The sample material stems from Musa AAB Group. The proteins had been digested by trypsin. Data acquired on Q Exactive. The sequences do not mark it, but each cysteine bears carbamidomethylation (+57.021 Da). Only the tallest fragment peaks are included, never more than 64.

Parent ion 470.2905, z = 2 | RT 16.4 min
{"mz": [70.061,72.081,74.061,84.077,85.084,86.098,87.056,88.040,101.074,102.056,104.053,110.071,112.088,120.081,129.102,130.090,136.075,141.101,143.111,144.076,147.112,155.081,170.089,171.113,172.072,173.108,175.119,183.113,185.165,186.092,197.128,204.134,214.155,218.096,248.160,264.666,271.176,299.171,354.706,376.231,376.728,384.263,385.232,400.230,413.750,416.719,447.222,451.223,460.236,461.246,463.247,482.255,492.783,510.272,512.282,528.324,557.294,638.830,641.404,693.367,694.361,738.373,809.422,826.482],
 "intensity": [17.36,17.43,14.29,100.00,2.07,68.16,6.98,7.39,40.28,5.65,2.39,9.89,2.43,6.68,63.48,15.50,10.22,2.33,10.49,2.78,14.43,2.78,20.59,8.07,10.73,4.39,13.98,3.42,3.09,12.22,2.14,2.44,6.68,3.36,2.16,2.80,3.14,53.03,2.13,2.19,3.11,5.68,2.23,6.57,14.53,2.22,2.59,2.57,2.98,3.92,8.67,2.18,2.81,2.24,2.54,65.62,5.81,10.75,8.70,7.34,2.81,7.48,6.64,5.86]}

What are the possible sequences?
IGQIPQRK
Confidence in the match: good, 95%

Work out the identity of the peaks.
* 147.11 = y1
* 528.32 = y4
* 264.67 = y4++
* 641.40 = y5
* 385.23 = y6++
* 826.48 = y7
* 413.75 = y7++
* 171.11 = b2
* 299.17 = b3
* 129.10 = y1-H2O
* 376.73 = y6-NH3++
* 271.18 = a3
* 86.10 = imm L/I
* 112.09 = imm R-NH3

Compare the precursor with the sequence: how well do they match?
Theoretical m/z 470.2904; mass error +0.3 ppm.